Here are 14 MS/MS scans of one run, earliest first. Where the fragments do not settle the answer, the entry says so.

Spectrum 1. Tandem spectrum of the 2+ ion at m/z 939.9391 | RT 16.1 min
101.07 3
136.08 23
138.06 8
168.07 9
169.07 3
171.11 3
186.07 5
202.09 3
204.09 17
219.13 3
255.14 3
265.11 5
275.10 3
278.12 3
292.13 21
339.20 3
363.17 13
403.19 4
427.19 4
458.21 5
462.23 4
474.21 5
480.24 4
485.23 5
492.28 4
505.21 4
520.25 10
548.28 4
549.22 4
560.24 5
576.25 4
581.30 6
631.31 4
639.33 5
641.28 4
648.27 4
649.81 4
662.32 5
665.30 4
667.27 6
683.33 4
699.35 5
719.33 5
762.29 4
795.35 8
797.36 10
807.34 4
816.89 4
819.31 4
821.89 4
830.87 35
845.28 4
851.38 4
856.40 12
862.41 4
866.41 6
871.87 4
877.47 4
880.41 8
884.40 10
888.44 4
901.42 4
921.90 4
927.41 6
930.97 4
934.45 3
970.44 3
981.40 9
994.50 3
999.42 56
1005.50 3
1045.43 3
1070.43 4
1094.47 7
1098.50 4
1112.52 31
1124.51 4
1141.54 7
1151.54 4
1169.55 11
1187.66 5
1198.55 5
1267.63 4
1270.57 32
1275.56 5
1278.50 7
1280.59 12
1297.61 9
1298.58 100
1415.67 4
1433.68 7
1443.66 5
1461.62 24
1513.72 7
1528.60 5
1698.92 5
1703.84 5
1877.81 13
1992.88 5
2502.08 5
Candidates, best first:
1) EYARYNSDLGEYQAVT: very high
Error: +10.9 ppm | Protein: HLA class II histocompatibility antigen, DR beta 4 chain (HLA-DRB4, P13762)
What each peak is: y2 +VT at 219.13; y5 +YQA at 581.30; y8 +LGE at 880.41; b4 at 520.25; b5 +Y at 683.33; b6 +N at 797.36; b7 +S at 884.40; b8 +D at 999.42; b9 +L at 1112.52; b10 +G at 1169.55; b11 +E at 1298.58; b11++ at 649.81; b12 +Y at 1461.62; b13++ +Q at 795.35; b14++ +A at 830.87; y8-H2O at 862.41; b2-H2O at 275.10; b5-H2O at 665.30; b7-H2O at 866.41; b8-H2O at 981.40; b9-H2O at 1094.47; b10-H2O at 1151.54; b10-H2O++ at 576.25; b11-H2O at 1280.59; b11-NH3++ at 641.28; b12-H2O at 1443.66; b14-H2O++ at 821.89; b15-NH3++ at 871.87; a7 at 856.40; a10 at 1141.54; a11 at 1270.57; p-H2O++ at 930.97; int. LG at 171.11; int. YN at 278.12; int. YQ at 292.13; int. YQA at 363.17; int. YQAV at 462.23; imm(Q) at 101.07; imm(Y) at 136.08

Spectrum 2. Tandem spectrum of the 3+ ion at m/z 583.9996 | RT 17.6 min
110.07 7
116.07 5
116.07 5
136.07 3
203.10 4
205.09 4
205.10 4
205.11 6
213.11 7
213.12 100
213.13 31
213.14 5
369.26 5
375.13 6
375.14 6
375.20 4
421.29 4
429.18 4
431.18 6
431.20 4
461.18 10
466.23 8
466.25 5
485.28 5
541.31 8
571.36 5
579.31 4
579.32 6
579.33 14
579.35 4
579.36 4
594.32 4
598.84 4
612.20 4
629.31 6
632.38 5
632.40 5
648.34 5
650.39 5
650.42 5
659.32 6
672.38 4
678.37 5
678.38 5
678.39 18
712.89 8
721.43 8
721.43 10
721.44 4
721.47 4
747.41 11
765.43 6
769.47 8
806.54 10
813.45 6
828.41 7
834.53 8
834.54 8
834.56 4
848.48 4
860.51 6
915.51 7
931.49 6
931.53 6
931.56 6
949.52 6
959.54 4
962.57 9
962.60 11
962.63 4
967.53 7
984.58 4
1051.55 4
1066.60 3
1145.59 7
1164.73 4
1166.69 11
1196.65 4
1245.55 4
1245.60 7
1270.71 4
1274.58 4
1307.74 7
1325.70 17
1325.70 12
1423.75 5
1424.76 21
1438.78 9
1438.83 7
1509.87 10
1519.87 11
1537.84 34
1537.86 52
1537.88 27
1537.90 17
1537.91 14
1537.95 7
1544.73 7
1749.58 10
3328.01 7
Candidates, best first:
1) NTLHLVSTTKTEVIPP: very high
Error: +5.5 ppm | Protein: Apolipoprotein B-100 (APOB, P04114)
What each peak is: y1 +P at 116.07; y2 +P at 213.12; b4 at 466.23; b5 +L at 579.32; b6 +V at 678.39; b7 +S at 765.43; b9 +TT at 967.53; b11 +KT at 1196.65; b11++ at 598.84; b12 +E at 1325.70; b13 +V at 1424.76; b13++ at 712.89; b14 +I at 1537.86; b7-H2O at 747.41; b8-H2O at 848.48; b9-H2O at 949.52; b14-H2O at 1519.87; a6 at 650.39; a14 at 1509.87; imm(H) at 110.07

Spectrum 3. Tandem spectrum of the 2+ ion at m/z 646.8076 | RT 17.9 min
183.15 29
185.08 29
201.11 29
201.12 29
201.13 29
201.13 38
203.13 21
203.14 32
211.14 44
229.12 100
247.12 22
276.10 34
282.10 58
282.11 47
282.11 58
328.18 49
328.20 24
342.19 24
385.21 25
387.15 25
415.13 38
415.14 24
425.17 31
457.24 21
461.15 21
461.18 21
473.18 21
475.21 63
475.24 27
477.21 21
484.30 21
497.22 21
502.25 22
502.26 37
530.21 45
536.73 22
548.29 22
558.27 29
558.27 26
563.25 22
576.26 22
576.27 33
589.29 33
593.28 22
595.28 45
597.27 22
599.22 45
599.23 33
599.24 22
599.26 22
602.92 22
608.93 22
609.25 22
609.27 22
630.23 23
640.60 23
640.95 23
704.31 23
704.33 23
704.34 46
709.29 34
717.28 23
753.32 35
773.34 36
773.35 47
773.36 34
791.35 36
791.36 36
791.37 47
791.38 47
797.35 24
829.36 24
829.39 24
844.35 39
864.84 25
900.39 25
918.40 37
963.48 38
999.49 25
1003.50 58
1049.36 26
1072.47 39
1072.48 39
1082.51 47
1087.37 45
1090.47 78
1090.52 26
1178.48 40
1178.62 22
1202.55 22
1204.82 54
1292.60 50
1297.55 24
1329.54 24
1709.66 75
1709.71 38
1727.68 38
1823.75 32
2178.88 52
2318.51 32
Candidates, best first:
1) DIVM[Oxidation]TQSPDSLA: very high
Error: +3.1 ppm | Protein: Immunoglobulin kappa variable 4-1 (IGKV4-1, P06312)
What each peak is: y2 +LA at 203.14; y5 +PDS at 502.25; y6 +S at 589.29; b2 +DI at 229.12; b3 +V at 328.18; b4 +M[Oxidation] at 475.21; b5 +T at 576.27; b6 +Q at 704.33; b7 +S at 791.36; b10 +PDS at 1090.47; b5-H2O at 558.27; b7-H2O at 773.35; b10-H2O at 1072.47; a2 at 201.13; p at 1292.60

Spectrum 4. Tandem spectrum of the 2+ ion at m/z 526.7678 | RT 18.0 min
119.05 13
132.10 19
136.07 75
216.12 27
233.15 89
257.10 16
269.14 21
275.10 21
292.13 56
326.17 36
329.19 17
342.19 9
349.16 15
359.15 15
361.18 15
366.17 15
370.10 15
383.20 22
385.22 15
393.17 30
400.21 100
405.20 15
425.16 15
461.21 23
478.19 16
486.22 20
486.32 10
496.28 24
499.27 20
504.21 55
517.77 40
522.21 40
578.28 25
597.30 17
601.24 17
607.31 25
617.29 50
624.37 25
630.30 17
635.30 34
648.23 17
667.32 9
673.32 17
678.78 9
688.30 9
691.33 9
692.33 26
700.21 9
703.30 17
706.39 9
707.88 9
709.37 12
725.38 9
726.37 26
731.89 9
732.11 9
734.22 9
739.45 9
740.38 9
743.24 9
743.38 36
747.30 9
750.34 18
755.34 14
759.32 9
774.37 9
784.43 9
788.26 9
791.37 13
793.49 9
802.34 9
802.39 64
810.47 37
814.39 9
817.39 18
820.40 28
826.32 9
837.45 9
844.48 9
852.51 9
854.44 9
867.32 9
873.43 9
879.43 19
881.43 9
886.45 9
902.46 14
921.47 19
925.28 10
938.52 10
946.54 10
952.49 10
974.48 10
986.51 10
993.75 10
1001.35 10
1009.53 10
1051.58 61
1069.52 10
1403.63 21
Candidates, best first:
1) YQTEIGQTL: high
Error: +2.3 ppm | Protein: Farnesyl pyrophosphate synthase (FDPS, P14324)
What each peak is: y1 +L at 132.10; y2 +T at 233.15; b2 +YQ at 292.13; b3 +T at 393.17; b4 +E at 522.21; b5 +I at 635.30; b6 +G at 692.33; b7 +Q at 820.40; y4-H2O at 400.21; y7-H2O at 743.38; b2-NH3 at 275.10; b4-H2O at 504.21; b5-H2O at 617.29; b7-H2O at 802.39; a5 at 607.31; p-H2O++ at 517.77; int. QTE at 359.15; imm(Y) at 136.07

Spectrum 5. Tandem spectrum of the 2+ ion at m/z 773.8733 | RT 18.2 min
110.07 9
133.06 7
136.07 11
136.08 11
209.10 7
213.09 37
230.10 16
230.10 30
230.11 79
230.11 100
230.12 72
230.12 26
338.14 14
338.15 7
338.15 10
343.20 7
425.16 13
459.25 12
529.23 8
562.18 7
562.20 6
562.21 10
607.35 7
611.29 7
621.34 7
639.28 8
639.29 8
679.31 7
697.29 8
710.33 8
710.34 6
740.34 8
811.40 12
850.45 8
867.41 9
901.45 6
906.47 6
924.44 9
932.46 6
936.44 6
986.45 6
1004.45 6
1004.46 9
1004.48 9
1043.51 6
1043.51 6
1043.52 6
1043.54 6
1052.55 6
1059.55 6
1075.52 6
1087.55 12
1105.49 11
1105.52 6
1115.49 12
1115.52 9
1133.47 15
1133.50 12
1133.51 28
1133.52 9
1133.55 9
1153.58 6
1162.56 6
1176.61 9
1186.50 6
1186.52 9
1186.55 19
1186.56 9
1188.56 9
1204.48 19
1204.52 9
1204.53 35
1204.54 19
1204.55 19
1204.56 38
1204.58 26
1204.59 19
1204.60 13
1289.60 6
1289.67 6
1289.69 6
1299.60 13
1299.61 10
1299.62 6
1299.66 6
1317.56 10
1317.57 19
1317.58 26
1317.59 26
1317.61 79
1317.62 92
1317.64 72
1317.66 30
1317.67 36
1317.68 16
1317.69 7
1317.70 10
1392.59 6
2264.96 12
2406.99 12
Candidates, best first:
1) ETYTCVVAHEALPN: very high
Error: +12.1 ppm | Protein: Immunoglobulin heavy constant mu (IGHM, P01871)
What each peak is: y1 +N at 133.06; y2 +P at 230.11; y3 +L at 343.20; y8 at 850.45; y10 +CV at 1052.55; y11 +T at 1153.58; b6 at 697.29; b8 +VA at 867.41; b9 +H at 1004.45; b10 +E at 1133.50; b11 +A at 1204.53; b12 +L at 1317.62; y9-NH3 at 932.46; b2-H2O at 213.09; b6-H2O at 679.31; b9-H2O at 986.45; b10-H2O at 1115.49; b11-H2O at 1186.52; b12-H2O at 1299.60; a10 at 1105.49; int. AHE at 338.15; imm(H) at 110.07; imm(Y) at 136.08

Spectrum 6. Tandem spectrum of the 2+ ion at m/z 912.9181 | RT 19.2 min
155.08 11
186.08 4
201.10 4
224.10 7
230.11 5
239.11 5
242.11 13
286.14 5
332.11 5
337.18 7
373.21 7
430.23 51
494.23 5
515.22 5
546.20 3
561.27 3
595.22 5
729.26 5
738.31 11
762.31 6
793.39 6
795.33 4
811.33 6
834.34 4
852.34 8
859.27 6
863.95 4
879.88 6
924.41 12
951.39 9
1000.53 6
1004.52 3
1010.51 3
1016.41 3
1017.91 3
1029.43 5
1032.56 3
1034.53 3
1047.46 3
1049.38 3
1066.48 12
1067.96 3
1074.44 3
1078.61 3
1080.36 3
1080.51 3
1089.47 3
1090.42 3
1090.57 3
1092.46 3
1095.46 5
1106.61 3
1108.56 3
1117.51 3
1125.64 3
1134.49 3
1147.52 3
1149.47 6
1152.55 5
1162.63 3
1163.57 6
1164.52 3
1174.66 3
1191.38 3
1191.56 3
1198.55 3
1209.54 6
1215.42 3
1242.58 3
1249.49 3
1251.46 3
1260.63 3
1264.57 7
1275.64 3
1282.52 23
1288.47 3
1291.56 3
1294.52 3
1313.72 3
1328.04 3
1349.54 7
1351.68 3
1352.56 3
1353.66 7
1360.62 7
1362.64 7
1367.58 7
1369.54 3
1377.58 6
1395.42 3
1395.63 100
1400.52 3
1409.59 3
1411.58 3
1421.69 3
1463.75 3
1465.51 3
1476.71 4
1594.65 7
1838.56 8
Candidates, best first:
1) GEGDIHENVDTDLPGSLG: high
Error: +2.4 ppm | Protein: Jupiter microtubule associated homolog 1 (JPT1, Q9UK76)
What each peak is: y5 at 430.23; y13 at 1353.66; b7 at 738.31; b8 +N at 852.34; b9 +V at 951.39; b10 +D at 1066.48; b12 +TD at 1282.52; b13 +L at 1395.63; y12-H2O at 1198.55; b8-H2O at 834.34; b10-NH3 at 1049.38; b11-H2O at 1149.47; b13-H2O at 1377.58; int. GDI at 286.14; int. DTD at 332.11; int. IHEN at 494.23

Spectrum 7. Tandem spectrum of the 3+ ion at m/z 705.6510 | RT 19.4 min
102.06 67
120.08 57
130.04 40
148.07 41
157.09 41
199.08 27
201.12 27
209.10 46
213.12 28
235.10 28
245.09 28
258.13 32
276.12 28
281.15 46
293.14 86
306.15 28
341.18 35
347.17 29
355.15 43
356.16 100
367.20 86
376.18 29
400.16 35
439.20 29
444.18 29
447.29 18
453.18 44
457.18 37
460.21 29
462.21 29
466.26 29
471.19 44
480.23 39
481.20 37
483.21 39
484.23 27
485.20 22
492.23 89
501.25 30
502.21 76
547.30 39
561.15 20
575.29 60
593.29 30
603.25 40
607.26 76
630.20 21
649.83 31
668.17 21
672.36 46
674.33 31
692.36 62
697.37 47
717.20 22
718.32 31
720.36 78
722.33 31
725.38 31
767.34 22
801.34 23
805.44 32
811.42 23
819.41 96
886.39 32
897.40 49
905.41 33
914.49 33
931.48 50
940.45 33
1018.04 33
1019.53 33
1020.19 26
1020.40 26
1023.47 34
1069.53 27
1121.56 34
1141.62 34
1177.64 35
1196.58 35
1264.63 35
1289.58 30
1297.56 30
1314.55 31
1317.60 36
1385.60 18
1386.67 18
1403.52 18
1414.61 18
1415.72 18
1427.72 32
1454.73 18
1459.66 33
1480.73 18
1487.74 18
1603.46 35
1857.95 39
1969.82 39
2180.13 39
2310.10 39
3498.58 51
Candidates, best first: no reliable match

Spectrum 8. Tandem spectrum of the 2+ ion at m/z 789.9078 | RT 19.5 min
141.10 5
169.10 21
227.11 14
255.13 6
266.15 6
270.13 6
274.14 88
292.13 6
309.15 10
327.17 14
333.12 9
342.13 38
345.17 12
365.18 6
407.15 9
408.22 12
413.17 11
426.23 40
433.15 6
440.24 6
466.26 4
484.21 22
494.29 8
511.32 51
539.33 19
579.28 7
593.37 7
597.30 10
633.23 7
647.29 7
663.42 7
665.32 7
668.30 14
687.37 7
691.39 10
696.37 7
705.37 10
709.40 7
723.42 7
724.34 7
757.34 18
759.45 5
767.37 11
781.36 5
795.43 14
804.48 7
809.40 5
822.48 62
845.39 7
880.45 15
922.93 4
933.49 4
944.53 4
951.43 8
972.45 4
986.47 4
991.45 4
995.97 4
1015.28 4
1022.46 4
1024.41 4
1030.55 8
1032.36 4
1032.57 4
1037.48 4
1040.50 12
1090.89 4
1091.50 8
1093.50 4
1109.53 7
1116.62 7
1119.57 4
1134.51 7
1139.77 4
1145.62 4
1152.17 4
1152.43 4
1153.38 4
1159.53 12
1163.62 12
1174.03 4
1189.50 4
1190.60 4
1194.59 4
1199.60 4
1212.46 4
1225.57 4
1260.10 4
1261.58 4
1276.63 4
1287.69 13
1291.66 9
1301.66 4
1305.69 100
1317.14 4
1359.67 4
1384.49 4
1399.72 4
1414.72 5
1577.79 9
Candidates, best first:
1) LPGTAVPSVPEDAAPAS: high
Error: +4.6 ppm | Protein: Solute carrier family 12 member 2 (SLC12A2, P55011)
What each peak is: y3 +PAS at 274.14; y4 +A at 345.17; y8 at 757.34; y11 +PSV at 1040.50; b5 at 440.24; b6 +V at 539.33; b8 +PS at 723.42; b9 +V at 822.48; b12 +PED at 1163.62; b14 +AA at 1305.69; y4-H2O at 327.17; y11-H2O at 1022.46; b8-H2O at 705.37; b9-H2O at 804.48; b11-H2O at 1030.55; b12-H2O at 1145.62; b14-H2O at 1287.69; a6 at 511.32; int. PED at 342.13; int. PEDA at 413.17; int. PGTAV at 426.23; int. PEDAA at 484.21

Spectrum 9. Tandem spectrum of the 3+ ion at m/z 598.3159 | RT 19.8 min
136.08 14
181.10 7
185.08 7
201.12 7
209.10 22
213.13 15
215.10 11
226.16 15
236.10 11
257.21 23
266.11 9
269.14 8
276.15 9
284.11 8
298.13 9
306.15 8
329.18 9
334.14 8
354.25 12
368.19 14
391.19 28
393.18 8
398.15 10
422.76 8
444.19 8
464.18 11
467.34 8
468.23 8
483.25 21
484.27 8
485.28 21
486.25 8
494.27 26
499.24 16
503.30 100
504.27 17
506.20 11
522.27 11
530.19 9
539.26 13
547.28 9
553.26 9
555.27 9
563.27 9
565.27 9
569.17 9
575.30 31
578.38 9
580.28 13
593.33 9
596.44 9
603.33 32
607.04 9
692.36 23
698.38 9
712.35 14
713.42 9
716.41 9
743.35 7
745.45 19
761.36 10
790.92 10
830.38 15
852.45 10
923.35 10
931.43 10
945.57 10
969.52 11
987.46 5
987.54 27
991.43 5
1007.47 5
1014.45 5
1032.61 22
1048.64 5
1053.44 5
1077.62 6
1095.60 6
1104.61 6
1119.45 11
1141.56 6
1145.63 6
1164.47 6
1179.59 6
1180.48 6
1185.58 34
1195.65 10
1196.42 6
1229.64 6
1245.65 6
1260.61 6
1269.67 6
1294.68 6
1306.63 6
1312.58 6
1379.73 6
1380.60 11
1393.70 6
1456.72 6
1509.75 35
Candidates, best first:
1) DPANTVYSTVEIPKKM: very high
Error: +10.1 ppm | Protein: SLAM family member 7 (SLAMF7, Q9NQ25)
What each peak is: y4 at 503.30; y6 +EI at 745.45; y7++ +V at 422.76; y8 +T at 945.57; y9 +S at 1032.61; y10 +Y at 1195.65; y11 +V at 1294.68; y12++ +T at 698.38; y13 +N at 1509.75; y14++ +A at 790.92; b3 +DPA at 284.11; b7 at 761.36; b3-H2O at 266.11; b6-H2O at 580.28; b7-H2O at 743.35; b8-H2O at 830.38; b9-H2O at 931.43; int. PKK at 354.25; int. IPKK at 467.34; int. PANTV at 483.25; imm(Y) at 136.08

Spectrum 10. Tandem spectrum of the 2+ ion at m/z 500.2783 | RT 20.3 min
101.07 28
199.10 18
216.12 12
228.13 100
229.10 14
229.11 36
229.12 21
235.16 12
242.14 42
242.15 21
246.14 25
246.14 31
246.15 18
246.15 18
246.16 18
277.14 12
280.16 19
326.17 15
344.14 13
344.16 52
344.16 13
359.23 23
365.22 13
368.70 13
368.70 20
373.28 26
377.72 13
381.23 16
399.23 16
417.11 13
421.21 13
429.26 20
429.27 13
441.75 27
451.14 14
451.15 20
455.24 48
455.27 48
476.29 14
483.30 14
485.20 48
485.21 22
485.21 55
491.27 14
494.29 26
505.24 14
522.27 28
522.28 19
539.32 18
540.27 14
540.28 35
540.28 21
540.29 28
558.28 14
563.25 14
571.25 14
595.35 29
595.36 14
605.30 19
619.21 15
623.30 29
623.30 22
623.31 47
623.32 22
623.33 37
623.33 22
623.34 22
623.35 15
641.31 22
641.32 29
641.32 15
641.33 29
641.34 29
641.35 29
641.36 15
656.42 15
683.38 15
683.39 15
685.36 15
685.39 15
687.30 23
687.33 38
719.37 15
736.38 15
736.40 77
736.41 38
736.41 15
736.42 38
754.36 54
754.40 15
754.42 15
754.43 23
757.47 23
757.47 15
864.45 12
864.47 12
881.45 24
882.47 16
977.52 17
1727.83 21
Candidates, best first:
1) NQTPVTLQV: high
Error: +2.4 ppm | Protein: Splicing factor U2AF 65 kDa subunit (U2AF2, P26368)
What each peak is: y2 +QV at 246.15; y3 +L at 359.23; y6 +PVT at 656.42; y7 +T at 757.47; b3 +NQT at 344.16; b5 +PV at 540.28; b6 +T at 641.33; b7 +L at 754.42; b8 +Q at 882.47; y2-NH3 at 229.12; b5-H2O at 522.27; b6-H2O at 623.31; b7-H2O at 736.40; b8-H2O at 864.47; p-H2O++ at 491.27; imm(Q) at 101.07

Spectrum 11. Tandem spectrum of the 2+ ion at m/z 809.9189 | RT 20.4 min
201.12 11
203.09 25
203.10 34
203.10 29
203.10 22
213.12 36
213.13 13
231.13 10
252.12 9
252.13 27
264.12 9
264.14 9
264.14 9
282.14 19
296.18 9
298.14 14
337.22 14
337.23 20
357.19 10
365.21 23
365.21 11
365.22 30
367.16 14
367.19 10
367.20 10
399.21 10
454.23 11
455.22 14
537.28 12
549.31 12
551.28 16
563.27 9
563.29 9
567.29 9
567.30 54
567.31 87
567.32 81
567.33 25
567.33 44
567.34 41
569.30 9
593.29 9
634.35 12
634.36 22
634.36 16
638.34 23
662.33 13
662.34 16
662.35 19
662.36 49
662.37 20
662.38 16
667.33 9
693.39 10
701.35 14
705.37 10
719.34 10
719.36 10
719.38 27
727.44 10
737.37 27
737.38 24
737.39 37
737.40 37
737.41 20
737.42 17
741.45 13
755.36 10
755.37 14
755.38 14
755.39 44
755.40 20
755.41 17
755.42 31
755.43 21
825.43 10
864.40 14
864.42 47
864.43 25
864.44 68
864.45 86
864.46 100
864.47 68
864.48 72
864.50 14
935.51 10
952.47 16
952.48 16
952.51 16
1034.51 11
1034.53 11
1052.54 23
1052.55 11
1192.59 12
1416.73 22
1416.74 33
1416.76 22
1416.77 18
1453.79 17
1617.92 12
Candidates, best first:
1) TSPAPTTVPEAPGPLPS: high
Error: -1.1 ppm | Protein: Low-density lipoprotein receptor-related protein 10 (LRP10, Q7Z4F1)
What each peak is: y2 +PS at 203.10; y6 at 567.31; y7 +A at 638.34; y9 +PE at 864.45; b4 at 357.19; b5 +P at 454.23; b8 +TTV at 755.40; b11 +PEA at 1052.54; b15 at 1416.74; y6-H2O at 549.31; b6-H2O at 537.28; b8-H2O at 737.38; b11-H2O at 1034.51

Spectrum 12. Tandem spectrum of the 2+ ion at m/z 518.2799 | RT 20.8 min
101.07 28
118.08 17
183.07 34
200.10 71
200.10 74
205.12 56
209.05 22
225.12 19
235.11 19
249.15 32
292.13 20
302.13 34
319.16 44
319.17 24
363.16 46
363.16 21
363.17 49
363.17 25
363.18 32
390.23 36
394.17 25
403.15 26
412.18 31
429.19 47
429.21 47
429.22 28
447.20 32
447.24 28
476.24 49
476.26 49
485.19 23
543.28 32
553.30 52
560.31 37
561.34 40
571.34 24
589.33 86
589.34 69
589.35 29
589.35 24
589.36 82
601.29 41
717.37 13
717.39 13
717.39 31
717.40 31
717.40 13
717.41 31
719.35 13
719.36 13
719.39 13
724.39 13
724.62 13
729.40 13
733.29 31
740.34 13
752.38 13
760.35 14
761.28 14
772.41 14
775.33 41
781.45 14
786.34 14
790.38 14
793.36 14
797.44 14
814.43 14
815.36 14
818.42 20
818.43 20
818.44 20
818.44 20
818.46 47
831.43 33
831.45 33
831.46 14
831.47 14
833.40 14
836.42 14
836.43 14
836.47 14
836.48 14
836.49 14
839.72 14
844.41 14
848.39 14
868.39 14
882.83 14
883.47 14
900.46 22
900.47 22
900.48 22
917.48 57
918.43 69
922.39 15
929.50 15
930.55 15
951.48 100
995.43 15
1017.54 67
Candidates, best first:
1) AQYLLQNSV: high
Error: +5.4 ppm | Protein: Heterogeneous nuclear ribonucleoprotein K (HNRNPK, P61978)
What each peak is: y1 +V at 118.08; y2 +S at 205.12; y3 +N at 319.16; y4 +Q at 447.20; y5 +L at 560.31; y7 +YL at 836.43; b2 +AQ at 200.10; b3 +Y at 363.16; b4 +L at 476.26; b5 +L at 589.33; b6 +Q at 717.39; b7 +N at 831.43; b8 +S at 918.43; y3-NH3 at 302.13; y4-H2O at 429.21; y5-NH3 at 543.28; y7-H2O at 818.44; b2-NH3 at 183.07; b5-H2O at 571.34; b7-NH3 at 814.43; b8-H2O at 900.46; a5 at 561.34; int. YLL at 390.23; imm(Q) at 101.07

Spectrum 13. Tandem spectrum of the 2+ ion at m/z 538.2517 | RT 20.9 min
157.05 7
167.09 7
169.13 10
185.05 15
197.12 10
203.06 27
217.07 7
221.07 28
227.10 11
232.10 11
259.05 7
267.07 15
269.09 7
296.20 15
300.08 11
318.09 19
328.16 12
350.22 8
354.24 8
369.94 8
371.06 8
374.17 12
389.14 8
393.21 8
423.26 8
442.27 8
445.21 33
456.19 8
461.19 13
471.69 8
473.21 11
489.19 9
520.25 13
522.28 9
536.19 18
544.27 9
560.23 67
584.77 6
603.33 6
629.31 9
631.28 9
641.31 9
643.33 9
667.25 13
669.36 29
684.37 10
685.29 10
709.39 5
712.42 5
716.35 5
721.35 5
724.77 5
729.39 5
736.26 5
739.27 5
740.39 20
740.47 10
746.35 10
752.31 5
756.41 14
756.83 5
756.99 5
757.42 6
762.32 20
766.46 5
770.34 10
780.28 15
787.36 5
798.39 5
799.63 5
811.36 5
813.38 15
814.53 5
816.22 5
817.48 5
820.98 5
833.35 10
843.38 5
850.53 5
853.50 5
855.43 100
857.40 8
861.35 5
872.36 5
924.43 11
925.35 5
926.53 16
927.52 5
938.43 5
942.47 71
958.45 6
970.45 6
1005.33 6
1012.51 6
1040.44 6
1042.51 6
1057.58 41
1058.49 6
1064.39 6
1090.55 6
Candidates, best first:
1) VPVPEFADSD: high
Error: +1.8 ppm | Protein: Integral membrane protein 2B (ITM2B, Q9Y287)
What each peak is: y2 +SD at 221.07; y7 at 780.28; b2 +VP at 197.12; b3 +V at 296.20; b5 +PE at 522.28; b6 +F at 669.36; b7 +A at 740.39; b8 +D at 855.43; b9 +S at 942.47; y2-H2O at 203.06; y3-H2O at 318.09; y4-H2O at 389.14; y5-H2O at 536.19; y7-H2O at 762.32; y8-H2O at 861.35; b9-H2O at 924.43; a2 at 169.13; int. PEF at 374.17; int. PEFA at 445.21; int. PEFAD at 560.23

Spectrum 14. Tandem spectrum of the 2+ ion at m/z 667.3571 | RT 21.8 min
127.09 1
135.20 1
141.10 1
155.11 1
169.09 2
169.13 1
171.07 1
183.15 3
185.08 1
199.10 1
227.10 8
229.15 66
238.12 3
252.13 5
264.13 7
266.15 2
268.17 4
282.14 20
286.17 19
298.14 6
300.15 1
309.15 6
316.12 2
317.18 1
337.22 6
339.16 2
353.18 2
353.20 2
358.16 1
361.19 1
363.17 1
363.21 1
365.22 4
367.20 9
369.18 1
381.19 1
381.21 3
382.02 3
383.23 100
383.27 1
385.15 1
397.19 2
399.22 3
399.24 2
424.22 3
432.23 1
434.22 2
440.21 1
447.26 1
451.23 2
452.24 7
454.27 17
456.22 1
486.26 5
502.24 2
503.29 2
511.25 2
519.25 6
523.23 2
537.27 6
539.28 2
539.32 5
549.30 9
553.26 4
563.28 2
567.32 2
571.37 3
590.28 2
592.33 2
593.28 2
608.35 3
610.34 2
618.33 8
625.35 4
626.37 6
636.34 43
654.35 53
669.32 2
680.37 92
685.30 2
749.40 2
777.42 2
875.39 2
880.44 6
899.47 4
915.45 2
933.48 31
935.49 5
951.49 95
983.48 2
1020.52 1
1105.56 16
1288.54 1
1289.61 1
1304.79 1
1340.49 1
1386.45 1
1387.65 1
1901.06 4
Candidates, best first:
1) SPAPTTVPEAPGPL: high
Error: +5.3 ppm | Protein: Low-density lipoprotein receptor-related protein 10 (LRP10, Q7Z4F1)
What each peak is: y2 +PL at 229.15; y3 +G at 286.17; y4 +P at 383.23; y5 +A at 454.27; y7 +PE at 680.37; b4 at 353.18; b7 +TTV at 654.35; b9 +PE at 880.44; b10 +A at 951.49; b12 +PG at 1105.56; y3-H2O at 268.17; y4-H2O at 365.22; b3-H2O at 238.12; b6-H2O at 537.27; b7-H2O at 636.34; b10-H2O at 933.48; int. PA-CO at 141.10; int. PA at 169.09; int. PT at 199.10; int. PE at 227.10; int. PGP at 252.13; int. PAP at 266.15; int. PEA at 298.14; int. PAPT at 367.20; int. PTTV at 399.22

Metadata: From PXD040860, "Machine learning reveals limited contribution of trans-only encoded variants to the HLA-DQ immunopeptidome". Derived from Homo sapiens. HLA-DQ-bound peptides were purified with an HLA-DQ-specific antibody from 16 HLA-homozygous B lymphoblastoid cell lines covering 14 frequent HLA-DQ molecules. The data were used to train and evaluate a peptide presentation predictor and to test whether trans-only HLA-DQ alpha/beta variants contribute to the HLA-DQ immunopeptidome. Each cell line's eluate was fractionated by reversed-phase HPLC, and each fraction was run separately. Experimental condition: run type: fraction series; strain: IHW09093; material: HLA-homozygous B lymphoblastoid cells; medium: RPMI with 15% fetal bovine serum and sodium pyruvate; extract: HLA-DQ-bound peptides (SPVL3 antibody affinity eluate); fraction: RP-HPLC fraction 20. Enzyme: none (no digestion step). Data acquired on TripleTOF 5600.